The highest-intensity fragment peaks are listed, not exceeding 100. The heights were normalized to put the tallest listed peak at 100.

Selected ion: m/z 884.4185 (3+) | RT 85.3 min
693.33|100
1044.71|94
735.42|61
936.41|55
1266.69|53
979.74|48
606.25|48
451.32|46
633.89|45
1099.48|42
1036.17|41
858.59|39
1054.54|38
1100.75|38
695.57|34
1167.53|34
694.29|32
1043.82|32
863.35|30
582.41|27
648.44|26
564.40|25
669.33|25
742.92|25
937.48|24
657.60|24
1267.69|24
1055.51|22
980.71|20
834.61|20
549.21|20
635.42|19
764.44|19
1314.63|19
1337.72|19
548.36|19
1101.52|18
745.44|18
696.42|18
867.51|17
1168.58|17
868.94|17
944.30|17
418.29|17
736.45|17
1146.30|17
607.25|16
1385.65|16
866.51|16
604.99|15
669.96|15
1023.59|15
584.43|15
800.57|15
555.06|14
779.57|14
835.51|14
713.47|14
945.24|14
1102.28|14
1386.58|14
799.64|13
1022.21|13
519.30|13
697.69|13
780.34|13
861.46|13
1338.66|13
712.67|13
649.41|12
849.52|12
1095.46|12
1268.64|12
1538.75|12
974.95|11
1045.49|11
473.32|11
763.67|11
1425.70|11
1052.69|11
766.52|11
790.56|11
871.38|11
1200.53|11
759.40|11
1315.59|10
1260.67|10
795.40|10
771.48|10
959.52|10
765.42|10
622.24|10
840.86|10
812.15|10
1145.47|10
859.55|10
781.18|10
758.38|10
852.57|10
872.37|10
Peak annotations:
  549.21 y4
  606.25 y5
  693.33 y6
  936.41 y8
  1099.48 y9
  1314.63 y11
  1385.65 y12
  742.92 y13++
  799.64 y14++
  418.29 b1
  519.30 b2
  648.44 b3
  735.42 b4
  1054.54 b7
  1167.53 b8
  1266.69 b9
  633.89 b9++
  1337.72 b10
  669.33 b10++
  858.59 b13++
  979.74 b15++
  1023.59 b16++
  607.25 y5 iso1
  649.41 b3 iso1
  694.29 y6 iso1
  736.45 b4 iso1
  937.48 y8 iso1
  1055.51 b7 iso1
  1168.58 b8 iso1
  1267.69 b9 iso1
  1315.59 y11 iso1
  1338.66 b10 iso1
  1386.58 y12 iso1
Call: (+304.21)-LTESPC(+47.98)ALVASQYGWSGNMER
Estimated probability: 0.80
Other contenders: none
Observed mass: 2650.234 Da

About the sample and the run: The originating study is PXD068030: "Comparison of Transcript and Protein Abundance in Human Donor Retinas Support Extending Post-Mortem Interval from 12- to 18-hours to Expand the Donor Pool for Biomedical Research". Taxon: Homo sapiens. Sample conditions: material: retina (macular punch inferior to fovea); mixed in multiplex: post-mortem interval 12 h and 18 h, 7 donors; fraction: high pH fraction 23% acetonitrile. Enzyme: trypsin. MS instrument: Orbitrap Eclipse | fragmentation: CID. Fragment masses are of low resolution, good to about 0.5 m/z.